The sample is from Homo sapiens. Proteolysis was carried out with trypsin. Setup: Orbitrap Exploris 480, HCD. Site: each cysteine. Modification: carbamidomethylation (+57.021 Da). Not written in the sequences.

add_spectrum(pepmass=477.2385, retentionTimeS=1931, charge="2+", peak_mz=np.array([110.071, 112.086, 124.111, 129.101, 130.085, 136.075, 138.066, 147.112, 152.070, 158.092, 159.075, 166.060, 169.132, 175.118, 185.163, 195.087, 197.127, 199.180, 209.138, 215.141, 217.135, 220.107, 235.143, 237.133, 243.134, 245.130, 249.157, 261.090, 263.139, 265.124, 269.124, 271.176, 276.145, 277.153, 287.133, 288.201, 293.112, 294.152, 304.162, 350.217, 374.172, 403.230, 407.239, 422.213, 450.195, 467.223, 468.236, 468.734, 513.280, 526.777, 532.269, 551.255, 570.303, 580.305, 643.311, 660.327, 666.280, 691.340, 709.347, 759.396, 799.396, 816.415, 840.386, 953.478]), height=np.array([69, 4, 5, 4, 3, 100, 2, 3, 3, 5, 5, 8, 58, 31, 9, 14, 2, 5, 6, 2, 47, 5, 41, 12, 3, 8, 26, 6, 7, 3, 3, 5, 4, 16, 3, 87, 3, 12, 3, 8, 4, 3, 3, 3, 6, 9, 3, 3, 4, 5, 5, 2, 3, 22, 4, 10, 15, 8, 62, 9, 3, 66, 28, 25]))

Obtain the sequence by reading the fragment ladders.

Precursor neutral mass is 952.462 Da (m/z 477.2385, charge state 2+).

Stepping through the y ions from the C-terminus, beginning from water plus a proton (19.018):
y1 175.118: +156.100 = R
y2 288.201: +113.083 = L/I
y3 403.230: +115.029 = D
y4 532.269: +129.039 = E
y5 660.327: +128.058 = Q
y6 759.396: +99.069 = V
y7 816.415: +57.019 = G
What remains between the final y ion and the whole peptide (MH+)? 137.05 = H

b series from the N-terminal end, starting value H+ (1.007):
b2 195.087: +194.080 = a gap that could be G + H
b3 294.152: +99.065 = V
b4 422.213: +128.061 = Q
b5 551.255: +129.042 = E
b6 666.280: +115.025 = D
The last b ion falls 269.18 short of MH+ minus water, which corresponds to a gap that could be L/I + R

Answer: the peptide is HGVQEDLR, with calculated mass 952.473 Da. The steps do not tell L from I, so the letters chosen there are not shown by the ladders.

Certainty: 0.99
Labelled peaks:
Imm-H 110.071
Imm-R-NH3 112.086
y1-NH3 158.092
y1 175.118
b2 195.087
y2-NH3 271.176
b3-H2O 276.145
y2 288.201
b3 294.152
y3 403.230
b4 422.213
prec-H2O^2+ 468.236
y4 532.269
b5 551.255
y5 660.327
b6 666.280
y6 759.396
y7-NH3 799.396
y7 816.415
prec 953.478